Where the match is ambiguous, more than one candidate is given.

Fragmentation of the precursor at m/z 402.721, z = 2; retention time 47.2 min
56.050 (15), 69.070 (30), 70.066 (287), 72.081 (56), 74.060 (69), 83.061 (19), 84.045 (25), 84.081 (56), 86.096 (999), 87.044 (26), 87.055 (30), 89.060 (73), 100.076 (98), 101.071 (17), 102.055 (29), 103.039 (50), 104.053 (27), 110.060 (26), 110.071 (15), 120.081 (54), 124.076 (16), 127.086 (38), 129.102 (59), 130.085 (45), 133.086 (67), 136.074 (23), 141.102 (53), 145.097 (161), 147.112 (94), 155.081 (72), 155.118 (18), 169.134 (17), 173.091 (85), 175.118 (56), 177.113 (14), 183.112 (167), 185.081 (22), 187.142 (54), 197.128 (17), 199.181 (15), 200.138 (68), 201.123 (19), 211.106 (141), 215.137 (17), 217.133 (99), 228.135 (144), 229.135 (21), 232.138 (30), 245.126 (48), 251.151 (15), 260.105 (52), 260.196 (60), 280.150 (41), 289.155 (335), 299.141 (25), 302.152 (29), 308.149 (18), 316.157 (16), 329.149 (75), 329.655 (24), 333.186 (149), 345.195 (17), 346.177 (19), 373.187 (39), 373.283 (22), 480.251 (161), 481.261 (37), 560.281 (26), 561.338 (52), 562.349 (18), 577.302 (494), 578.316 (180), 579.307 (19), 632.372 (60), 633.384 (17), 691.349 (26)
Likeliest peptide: INPFTGR
Match confidence: 99%
Elemental formula: C36H57N11O10; Bonds covered: 6 of 6; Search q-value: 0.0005; Organism: Saccharomyces cerevisiae; Observed mass: 803.427 Da
Ions assigned: 86.096 imm(L/I), 577.302 y5, 289.155 y5^2, 70.066 imm(P), 480.251 y4, 333.186 y3, 228.135 b2, 211.106 b2-NH3, 217.133 internal PF-CO, 74.060 imm(T), 200.138 a2, 175.118 y1, 120.081 imm(F), 245.126 internal PF, 280.150 y5-H2O^2, 232.138 y2, 87.055 imm(N), 691.349 y6, 560.281 y5-NH3, 346.177 y6^2, 316.157 y3-NH3

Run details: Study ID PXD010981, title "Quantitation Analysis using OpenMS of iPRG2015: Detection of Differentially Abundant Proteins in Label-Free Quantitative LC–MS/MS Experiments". In terms of species, the sample is from Saccharomyces cerevisiae. The sample: strain: S288c (ATCC 204508); material: tryptic digest of whole cells with spiked-in protein digests; spike-in mixture: sample 1. Proteins were subjected to digestion with trypsin. The instrument in this experiment was Q Exactive; ions were fragmented by HCD.